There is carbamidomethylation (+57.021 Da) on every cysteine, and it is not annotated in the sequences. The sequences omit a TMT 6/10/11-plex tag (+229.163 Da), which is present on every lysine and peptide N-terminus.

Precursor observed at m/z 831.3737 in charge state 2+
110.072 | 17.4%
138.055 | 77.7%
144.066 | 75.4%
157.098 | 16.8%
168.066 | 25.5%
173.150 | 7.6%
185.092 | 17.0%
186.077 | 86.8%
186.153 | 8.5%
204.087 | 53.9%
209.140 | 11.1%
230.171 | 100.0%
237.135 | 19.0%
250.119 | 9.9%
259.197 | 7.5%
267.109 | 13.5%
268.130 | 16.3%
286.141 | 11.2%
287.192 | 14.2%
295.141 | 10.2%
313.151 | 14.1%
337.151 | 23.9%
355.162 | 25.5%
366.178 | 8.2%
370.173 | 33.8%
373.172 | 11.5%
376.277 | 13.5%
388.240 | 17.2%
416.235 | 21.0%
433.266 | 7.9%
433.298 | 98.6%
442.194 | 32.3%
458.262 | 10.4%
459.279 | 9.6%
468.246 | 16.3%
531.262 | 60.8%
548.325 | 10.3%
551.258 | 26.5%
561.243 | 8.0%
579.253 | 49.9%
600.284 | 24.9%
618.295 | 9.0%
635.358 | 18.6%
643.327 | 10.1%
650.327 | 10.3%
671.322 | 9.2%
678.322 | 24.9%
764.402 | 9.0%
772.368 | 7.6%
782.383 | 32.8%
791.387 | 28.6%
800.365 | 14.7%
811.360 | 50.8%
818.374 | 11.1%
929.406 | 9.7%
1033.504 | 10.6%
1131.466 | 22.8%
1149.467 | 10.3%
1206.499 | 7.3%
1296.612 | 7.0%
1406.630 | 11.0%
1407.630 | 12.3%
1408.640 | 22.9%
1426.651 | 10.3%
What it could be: {"GEDS[Phospho]AEESDGK": "near certain"}
Modifications: phosphorylation on S4
Calculated monoisotopic mass: 1660.7235 Da
Bond coverage: 8 of 10
Protein: Interleukin enhancer-binding factor 3 (Ilf3, Q9Z1X4)
Position in protein: 479-489
Taxon: Mus musculus
Assigned peaks:
230.171  whole tag
433.298  y2+
531.262  b3+
782.383  prec-H3PO4++
600.284  b4-H3PO4+
416.235  b2+
635.358  y4+
388.240  a2+
800.365  b6-H3PO4+
287.192  b1+
376.277  y1+
1033.504  y8-H3PO4+
548.325  y3+
929.406  b7-H3PO4+
671.322  b5-H3PO4+
764.402  y5+
259.197  a1+

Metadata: Organism of origin: Mus musculus. Sample conditions: strain: C57BL/6J; material: pancreatic islets.